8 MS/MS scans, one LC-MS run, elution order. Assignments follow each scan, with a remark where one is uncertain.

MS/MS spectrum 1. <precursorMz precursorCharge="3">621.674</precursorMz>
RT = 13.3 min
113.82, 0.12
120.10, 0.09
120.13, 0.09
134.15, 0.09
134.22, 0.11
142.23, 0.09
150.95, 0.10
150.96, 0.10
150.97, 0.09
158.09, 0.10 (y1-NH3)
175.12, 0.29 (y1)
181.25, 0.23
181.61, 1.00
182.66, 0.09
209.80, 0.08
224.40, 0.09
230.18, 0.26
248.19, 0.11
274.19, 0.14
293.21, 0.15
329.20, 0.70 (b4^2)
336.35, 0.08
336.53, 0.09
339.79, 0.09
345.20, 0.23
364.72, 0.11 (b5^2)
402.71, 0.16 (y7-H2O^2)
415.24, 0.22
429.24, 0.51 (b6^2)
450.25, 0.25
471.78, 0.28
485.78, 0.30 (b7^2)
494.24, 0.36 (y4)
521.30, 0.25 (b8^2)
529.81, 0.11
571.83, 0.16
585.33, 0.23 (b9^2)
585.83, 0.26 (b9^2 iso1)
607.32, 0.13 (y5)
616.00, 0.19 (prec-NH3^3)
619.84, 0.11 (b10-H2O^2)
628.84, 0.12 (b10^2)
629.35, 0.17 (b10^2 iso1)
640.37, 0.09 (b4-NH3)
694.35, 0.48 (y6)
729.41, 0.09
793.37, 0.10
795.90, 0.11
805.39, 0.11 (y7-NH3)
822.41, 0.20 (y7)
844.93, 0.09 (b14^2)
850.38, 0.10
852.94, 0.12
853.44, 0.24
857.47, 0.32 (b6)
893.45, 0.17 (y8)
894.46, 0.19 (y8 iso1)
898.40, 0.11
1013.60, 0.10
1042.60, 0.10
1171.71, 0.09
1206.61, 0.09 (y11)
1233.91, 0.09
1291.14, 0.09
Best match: (tmt)-VRGDAELAQSISMTR - confident

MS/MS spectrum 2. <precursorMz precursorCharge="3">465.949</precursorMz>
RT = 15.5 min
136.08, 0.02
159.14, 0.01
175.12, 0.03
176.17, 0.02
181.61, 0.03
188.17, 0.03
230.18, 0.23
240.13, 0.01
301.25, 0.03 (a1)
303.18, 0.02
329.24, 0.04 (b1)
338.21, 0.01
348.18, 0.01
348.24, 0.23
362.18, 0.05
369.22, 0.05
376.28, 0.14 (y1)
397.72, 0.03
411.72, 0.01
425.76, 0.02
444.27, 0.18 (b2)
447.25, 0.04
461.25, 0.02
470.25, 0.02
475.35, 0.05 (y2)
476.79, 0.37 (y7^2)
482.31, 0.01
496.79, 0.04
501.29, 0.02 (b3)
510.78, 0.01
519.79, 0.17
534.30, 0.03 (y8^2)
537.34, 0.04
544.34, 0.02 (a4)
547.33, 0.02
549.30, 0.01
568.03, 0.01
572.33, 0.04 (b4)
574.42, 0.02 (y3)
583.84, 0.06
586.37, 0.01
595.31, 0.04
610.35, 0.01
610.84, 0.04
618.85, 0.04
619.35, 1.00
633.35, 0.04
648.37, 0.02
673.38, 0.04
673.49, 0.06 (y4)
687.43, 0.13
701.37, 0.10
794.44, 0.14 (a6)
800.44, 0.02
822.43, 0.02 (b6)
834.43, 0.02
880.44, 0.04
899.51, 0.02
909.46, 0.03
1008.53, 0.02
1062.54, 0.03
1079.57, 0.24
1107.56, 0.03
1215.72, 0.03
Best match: (tmt)-VDGAEVVVK(tmt) plus a sodium ion in place of a proton (+21.982 Da), site not determined - fairly confident

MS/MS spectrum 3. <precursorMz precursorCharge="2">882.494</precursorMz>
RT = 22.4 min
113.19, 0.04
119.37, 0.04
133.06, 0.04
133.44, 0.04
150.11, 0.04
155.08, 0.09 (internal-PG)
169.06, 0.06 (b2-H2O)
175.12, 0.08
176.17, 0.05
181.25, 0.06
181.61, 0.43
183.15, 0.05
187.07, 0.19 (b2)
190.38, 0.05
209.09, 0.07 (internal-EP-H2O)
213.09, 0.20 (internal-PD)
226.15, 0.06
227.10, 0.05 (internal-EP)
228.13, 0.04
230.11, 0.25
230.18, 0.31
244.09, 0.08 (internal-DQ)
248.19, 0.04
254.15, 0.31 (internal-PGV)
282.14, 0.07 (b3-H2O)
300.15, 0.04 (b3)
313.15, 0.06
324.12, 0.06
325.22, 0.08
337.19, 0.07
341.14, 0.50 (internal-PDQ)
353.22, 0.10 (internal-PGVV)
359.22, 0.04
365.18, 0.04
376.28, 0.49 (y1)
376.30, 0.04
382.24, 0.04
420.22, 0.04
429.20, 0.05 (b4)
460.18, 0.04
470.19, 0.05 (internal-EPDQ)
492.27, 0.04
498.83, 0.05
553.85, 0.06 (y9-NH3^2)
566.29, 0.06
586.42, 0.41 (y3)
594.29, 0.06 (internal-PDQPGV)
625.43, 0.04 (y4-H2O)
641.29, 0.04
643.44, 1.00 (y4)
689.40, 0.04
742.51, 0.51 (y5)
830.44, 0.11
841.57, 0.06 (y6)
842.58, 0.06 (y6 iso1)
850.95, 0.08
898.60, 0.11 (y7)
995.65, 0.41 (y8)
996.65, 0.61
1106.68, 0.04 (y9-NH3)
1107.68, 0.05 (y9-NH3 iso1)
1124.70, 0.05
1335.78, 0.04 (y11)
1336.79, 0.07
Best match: EGIEPDQPGVVGPIK(tmt) - confident

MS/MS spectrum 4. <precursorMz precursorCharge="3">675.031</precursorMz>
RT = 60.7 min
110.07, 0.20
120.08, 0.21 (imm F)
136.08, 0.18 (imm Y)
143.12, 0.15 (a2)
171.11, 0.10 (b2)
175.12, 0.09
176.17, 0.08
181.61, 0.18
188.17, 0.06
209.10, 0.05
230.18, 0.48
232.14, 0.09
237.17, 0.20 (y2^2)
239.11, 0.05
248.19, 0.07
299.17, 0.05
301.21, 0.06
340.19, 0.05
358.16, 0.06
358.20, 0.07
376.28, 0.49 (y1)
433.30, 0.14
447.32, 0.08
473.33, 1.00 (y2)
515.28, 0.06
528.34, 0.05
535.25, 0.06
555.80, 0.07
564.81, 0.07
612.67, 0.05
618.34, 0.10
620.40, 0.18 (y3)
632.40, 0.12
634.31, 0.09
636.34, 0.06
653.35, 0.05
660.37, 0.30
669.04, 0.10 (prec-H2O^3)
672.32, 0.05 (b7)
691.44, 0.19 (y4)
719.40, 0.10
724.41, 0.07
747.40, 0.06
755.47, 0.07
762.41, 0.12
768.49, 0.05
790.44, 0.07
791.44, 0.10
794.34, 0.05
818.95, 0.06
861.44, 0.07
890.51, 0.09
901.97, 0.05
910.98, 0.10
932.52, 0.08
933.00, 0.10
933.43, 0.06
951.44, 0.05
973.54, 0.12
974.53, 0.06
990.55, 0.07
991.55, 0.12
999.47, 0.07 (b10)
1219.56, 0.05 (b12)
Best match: AVGDSLEAQQYGIAFPK(tmt) - confident

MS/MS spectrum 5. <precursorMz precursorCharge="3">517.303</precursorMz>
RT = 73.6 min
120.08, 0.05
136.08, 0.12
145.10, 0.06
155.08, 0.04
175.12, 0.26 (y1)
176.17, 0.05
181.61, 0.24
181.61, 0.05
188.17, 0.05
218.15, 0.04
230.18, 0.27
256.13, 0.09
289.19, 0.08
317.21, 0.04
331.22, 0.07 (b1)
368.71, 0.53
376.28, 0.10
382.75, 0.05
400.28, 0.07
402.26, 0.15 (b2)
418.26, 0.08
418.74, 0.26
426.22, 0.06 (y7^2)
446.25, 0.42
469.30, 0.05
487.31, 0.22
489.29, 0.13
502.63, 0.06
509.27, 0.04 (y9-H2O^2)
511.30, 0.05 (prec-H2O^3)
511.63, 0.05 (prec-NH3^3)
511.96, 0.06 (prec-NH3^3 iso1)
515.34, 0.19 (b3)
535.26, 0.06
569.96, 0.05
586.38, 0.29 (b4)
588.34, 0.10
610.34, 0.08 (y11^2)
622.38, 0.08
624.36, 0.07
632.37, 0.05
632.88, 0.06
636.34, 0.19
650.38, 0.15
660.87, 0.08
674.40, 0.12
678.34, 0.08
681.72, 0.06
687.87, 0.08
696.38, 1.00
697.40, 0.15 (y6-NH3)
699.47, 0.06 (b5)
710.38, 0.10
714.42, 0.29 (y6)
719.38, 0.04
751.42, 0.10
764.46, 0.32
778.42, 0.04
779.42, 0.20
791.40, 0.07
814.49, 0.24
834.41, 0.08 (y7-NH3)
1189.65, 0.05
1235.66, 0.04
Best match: (tmt)-TALAIDAIINQR, carrying a sodium ion in place of a proton (+21.982 Da) at an undetermined site - fairly confident

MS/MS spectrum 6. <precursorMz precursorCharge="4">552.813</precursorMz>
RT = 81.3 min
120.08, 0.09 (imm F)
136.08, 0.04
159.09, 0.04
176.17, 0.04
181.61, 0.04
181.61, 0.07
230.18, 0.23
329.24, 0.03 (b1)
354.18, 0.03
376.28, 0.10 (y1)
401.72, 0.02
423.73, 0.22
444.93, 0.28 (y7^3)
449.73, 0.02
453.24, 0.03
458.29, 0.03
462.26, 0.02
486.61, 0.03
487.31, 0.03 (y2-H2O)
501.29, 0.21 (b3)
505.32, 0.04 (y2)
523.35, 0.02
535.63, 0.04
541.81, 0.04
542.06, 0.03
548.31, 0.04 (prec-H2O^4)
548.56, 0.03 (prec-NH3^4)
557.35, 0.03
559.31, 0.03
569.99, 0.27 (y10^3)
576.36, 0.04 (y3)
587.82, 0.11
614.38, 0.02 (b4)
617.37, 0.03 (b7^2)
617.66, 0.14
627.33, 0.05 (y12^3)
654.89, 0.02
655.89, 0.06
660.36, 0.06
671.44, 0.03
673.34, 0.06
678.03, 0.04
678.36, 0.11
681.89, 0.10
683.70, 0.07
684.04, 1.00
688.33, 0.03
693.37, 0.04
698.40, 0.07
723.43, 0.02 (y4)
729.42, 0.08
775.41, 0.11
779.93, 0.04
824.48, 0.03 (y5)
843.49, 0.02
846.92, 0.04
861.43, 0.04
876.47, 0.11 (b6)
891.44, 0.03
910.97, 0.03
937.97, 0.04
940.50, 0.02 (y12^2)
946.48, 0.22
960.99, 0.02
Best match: (tmt)-VGDLFDK(tmt)ETFAEK(tmt), carrying a sodium ion in place of a proton (+21.982 Da) at an undetermined site - fairly confident

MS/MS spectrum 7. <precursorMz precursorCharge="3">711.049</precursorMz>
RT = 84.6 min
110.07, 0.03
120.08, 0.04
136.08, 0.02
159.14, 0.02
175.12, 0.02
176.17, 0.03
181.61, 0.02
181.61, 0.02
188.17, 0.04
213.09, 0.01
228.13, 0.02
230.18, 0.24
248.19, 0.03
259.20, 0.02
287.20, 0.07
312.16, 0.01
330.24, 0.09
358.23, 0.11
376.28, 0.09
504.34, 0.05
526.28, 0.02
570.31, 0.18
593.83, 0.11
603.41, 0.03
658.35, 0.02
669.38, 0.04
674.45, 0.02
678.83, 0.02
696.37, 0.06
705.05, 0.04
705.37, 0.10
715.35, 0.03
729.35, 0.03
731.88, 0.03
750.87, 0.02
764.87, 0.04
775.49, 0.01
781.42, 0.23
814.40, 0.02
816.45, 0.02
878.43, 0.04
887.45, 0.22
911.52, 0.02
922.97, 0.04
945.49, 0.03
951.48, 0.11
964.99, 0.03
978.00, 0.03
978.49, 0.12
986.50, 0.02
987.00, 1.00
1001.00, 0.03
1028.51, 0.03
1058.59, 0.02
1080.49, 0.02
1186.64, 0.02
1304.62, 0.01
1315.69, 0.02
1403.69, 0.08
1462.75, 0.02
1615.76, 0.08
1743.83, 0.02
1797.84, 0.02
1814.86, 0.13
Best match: unknown

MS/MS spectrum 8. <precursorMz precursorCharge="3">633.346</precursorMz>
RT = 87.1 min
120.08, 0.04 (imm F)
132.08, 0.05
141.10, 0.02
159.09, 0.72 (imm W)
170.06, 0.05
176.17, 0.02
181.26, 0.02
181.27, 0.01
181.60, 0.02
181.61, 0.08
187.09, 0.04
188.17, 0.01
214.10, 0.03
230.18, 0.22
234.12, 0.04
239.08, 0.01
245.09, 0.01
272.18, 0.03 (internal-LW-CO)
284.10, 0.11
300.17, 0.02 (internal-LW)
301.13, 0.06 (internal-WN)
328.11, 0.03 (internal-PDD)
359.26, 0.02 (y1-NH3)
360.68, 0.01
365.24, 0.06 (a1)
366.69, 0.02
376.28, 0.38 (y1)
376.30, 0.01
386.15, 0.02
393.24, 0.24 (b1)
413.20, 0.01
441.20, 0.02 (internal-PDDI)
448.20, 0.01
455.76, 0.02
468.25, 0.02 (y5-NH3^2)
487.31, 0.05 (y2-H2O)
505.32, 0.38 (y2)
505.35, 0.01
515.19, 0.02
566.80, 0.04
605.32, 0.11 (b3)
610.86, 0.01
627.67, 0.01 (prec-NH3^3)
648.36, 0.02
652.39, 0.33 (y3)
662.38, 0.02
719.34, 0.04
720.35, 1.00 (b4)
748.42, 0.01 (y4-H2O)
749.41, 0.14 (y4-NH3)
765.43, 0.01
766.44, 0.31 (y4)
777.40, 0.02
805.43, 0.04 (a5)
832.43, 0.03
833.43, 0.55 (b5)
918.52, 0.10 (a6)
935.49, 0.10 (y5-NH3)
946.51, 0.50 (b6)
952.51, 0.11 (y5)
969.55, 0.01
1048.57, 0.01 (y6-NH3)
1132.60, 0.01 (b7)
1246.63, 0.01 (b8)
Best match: (tmt)-YPDDILWNFEK(tmt) - confident

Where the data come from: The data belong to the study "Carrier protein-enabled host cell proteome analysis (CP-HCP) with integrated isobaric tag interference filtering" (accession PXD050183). The sample is from Escherichia coli. Experimental condition: strain: DH5-alpha; material: cell lysate digest; medium: LB broth. enzyme=trypsin. Acquisition details: instrument Orbitrap Fusion, fragmentation HCD.